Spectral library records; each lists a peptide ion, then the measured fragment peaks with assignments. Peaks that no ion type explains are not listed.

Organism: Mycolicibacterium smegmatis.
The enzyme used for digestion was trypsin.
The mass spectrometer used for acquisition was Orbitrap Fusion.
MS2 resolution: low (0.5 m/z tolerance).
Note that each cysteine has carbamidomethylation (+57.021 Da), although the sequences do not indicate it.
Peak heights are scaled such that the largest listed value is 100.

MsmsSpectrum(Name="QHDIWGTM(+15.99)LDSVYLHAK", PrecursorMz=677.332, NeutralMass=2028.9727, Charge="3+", data=[(136.1,39,"Y immonium"),(159.1,90,"W immonium"),(201.1,26,"y2-NH3"),(218.2,24,"y2"),(248.1,37,"b2-H2O or b4++"),(355.2,100,"y3"),(363.2,22,"b3-H2O"),(468.3,47,"y4"),(476.2,44,"b4-H2O"),(631.3,83,"y5"),(632.4,37,"y5 isotope"),(730.5,38,"y6"),(817.5,54,"y7"),(818.6,33,"y7 isotope"),(932.4,92,"y8"),(933.5,46,"y8 isotope"),(1045.5,31,"y9")])
Match probability: 99%

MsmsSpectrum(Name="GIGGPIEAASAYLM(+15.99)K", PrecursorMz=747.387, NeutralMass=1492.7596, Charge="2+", data=[(129.2,27,"y1-H2O"),(136.1,26,"Y immonium"),(143.1,100,"a2"),(147.1,29,"y1"),(171.1,34,"b2"),(228.1,23,"b3"),(285.1,23,"b4"),(294.2,56,"y2"),(382.2,23,"b5"),(407.3,39,"y3"),(467.3,17,"a6"),(570.3,36,"y4"),(605.4,24,"y11++"),(641.4,19,"y5"),(728.4,30,"y6"),(799.4,42,"y7"),(870.5,76,"y8"),(871.4,23,"y8 isotope"),(999.5,68,"y9"),(1000.5,20,"y9 isotope")])
Match probability: 99%